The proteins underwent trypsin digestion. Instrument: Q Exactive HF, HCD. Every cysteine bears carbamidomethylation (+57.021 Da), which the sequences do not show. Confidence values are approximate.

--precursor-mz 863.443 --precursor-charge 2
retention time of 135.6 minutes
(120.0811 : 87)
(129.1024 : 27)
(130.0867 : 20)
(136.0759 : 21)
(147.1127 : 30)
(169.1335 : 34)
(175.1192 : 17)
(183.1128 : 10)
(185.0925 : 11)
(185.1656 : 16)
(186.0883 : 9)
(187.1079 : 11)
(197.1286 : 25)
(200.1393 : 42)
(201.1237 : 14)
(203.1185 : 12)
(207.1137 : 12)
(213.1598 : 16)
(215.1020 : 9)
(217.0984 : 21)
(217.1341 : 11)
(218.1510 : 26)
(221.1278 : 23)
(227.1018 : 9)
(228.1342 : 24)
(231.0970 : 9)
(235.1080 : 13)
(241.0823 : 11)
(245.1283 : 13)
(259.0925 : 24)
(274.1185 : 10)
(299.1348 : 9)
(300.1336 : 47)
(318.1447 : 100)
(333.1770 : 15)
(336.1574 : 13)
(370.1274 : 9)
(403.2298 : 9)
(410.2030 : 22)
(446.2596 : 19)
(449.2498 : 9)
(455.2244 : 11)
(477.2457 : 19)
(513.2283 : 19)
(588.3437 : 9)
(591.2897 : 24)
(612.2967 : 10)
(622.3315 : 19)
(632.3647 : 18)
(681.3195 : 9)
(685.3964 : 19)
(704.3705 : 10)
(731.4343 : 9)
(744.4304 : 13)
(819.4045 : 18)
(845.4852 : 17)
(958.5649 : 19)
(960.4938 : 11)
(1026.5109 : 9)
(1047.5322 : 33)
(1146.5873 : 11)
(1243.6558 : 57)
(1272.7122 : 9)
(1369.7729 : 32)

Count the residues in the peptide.
Residues: 16.

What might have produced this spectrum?
FSTFPVSNDVSVLDAK (99%)

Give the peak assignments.
120.0811: immonium F, 129.1024: y1-H2O, 130.0867: y1-NH3, 147.1127: y1, 169.1335: int(PV-CO), 185.1656: int(VL-CO), 187.1079: int(VS), 197.1286: int(PV), 200.1393: y2-H2O, 201.1237: y2-NH3, 207.1137: a2, 213.1598: int(VL), 215.1020: int(DV), 217.0984: b2-H2O, 217.1341: int(FP-CO), 218.1510: y2, 235.1080: b2, 245.1283: int(FP), 318.1447: b3-H2O, 333.1770: y3, 336.1574: b3, 446.2596: y4, 513.2283: int(PVSND), 612.2967: int(PVSNDV), 622.3315: y12^2+, 632.3647: y6, 731.4343: y7, 960.4938: y9, 1047.5322: y10, 1146.5873: y11, 1243.6558: y12

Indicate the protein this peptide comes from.
EGF-like domain-containing protein (kola-3, H2KYC9, Caenorhabditis elegans), residues 86 to 101.

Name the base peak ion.
The ion observed at m/z 318.1447 is b3-H2O. It represents the first 3 residues (FST), charge 1+ after loss of water.

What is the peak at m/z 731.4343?
Peak at m/z 731.4343, assigned y7: the last 7 residues (VSVLDAK), charge 1+.

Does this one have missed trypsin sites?
Zero.